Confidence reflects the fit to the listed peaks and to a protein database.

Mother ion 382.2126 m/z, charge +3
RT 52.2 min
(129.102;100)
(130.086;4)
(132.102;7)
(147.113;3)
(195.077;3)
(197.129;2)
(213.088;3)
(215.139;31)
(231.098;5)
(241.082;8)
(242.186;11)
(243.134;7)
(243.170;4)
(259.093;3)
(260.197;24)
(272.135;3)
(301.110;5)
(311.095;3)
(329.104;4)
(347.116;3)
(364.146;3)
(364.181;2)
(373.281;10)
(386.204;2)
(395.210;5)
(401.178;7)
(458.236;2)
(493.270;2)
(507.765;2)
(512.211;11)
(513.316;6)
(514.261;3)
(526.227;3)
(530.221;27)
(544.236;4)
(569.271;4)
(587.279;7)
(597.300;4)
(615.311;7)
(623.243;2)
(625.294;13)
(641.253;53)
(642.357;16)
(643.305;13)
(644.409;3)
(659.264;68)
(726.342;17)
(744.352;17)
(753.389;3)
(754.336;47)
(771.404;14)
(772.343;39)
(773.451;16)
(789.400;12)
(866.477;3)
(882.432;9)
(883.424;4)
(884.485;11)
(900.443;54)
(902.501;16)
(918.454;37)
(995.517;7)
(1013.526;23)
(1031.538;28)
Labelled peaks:
- 132.102: y1
- 260.197: y2
- 373.281: y3
- 644.409: y5
- 773.451: y6
- 902.501: y7
- 1031.538: y8
- 243.134: b2
- 772.343: b6
- 1013.526: b8
- 242.186: y2-H2O
- 243.170: y2-NH3
- 884.485: y7-H2O
- 754.336: b6-H2O
- 995.517: b8-H2O
- 215.139: a2
- 744.352: a6
- 401.178: ERD internal
- 513.316: RDLK internal
- 514.261: ERDL internal
- 530.221: EERD internal
- 544.236: EEER internal
Peptide candidates:
* LEEERDLKI (confidence 99%)
Modifications: none
Elemental formula: C49H85N13O18
Calculated mass: 1143.6136 Da
Precursor error: +2.1 ppm
Intensity explained: 40%
Cleavages seen: 7 of 8
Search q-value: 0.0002
Residues the ladder does not order: R5-D6

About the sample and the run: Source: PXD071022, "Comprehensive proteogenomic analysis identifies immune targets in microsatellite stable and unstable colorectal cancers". Origin (species): Homo sapiens. The sample: material: primary tumor tissue (large intestine); clinical group: mucinous adenocarcinoma; extract: HLA class I peptides (W6/32 immunoprecipitation). Was there a digestion step? No, the peptides were measured without protease treatment. Note that the instrument was Orbitrap Ascend.